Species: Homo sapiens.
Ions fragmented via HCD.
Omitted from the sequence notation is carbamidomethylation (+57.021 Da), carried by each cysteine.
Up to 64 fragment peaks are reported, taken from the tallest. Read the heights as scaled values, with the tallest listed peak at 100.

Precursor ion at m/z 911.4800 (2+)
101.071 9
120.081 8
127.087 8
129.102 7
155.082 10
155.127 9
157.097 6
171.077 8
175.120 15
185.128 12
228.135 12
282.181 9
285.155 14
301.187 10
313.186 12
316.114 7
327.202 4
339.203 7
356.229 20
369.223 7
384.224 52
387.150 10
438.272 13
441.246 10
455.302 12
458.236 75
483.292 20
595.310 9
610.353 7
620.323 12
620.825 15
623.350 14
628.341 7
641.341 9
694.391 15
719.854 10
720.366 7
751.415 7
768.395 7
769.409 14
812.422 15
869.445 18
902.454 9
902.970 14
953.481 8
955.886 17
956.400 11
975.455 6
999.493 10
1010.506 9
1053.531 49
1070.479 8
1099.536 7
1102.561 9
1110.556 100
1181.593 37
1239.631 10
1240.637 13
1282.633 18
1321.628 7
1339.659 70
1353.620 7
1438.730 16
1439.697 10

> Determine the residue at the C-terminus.
Arginine, i.e. R.

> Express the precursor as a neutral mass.
Neutral mass = 2 × (m/z − 1.00728) = 1820.945 Da.

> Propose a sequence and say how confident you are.
GVVGAVGTAGPSGPSGLPGER
Estimated probability: 0.99

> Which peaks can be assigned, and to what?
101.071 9 unassigned
120.081 8 unassigned
127.087 8 internal GP-CO
129.102 7 a2+
155.082 10 internal GP
155.127 9 unassigned
157.097 6 b2+
171.077 8 unassigned
175.120 15 y1+
185.128 12 unassigned
228.135 12 internal VGA
282.181 9 unassigned
285.155 14 internal GAVG
301.187 10 unassigned
313.186 12 b4+
316.114 7 unassigned
327.202 4 internal VVGA
339.203 7 unassigned
356.229 20 a5+
369.223 7 unassigned
384.224 52 b5+
387.150 10 unassigned
438.272 13 unassigned
441.246 10 unassigned
455.302 12 unassigned
458.236 75 y4+
483.292 20 b6+
595.310 9 unassigned
610.353 7 unassigned
620.323 12 unassigned
620.825 15 unassigned
623.350 14 b8-H2O+
628.341 7 y6+
641.341 9 unassigned
694.391 15 b9-H2O+
719.854 10 unassigned
720.366 7 unassigned
751.415 7 b10-H2O+
768.395 7 unassigned
769.409 14 b10+
812.422 15 y8+
869.445 18 y9+
902.454 9 unassigned
902.970 14 precursor-NH3++
953.481 8 unassigned
955.886 17 unassigned
956.400 11 unassigned
975.455 6 unassigned
999.493 10 unassigned
1010.506 9 unassigned
1053.531 49 y11+
1070.479 8 unassigned
1099.536 7 unassigned
1102.561 9 unassigned
1110.556 100 y12+
1181.593 37 y13+
1239.631 10 unassigned
1240.637 13 unassigned
1282.633 18 y14+
1321.628 7 unassigned
1339.659 70 y15+
1353.620 7 unassigned
1438.730 16 y16+
1439.697 10 unassigned

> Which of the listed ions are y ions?
y1, y4, y6, y8, y9, y11, y12, y13, y14, y15 and y16.

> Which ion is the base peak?
m/z 1110.556 = y12+; the last 12 residues (GPSGPSGLPGER), charge 1+.

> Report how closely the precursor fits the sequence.
The calculated value is m/z 911.4763, and the resulting error is +4.0 ppm.

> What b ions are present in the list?
b2, b4, b5, b6 and b10.